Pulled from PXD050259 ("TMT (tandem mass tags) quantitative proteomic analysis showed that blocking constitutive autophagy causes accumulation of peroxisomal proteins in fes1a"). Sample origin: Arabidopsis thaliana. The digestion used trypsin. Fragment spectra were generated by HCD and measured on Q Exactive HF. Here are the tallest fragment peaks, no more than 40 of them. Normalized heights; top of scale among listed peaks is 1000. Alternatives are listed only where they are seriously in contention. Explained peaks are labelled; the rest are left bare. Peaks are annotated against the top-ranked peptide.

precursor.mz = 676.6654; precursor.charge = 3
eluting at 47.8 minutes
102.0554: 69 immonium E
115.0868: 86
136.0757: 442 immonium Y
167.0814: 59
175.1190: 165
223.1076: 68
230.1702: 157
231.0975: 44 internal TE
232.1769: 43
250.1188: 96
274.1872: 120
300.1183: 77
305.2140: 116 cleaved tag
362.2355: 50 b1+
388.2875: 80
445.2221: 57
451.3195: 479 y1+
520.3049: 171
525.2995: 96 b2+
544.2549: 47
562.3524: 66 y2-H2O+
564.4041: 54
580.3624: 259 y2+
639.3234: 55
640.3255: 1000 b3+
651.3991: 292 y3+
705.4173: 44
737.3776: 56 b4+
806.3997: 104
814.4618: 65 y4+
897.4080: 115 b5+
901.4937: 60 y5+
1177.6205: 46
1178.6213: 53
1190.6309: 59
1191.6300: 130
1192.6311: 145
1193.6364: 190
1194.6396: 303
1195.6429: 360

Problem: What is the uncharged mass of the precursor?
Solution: The neutral mass is 2026.974 Da, from (m/z − 1.00728) × 3.

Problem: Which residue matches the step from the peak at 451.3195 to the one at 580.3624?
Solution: The residue matching the gap of 129.0429 is glutamate (E), residue mass 129.0426.

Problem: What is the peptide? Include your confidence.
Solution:
1. (tmtpro)-GYDPC(cam)TESYAEK(tmtpro) - 99%

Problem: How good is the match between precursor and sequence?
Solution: theoretical_mz=676.6674; error=-2.9 ppm.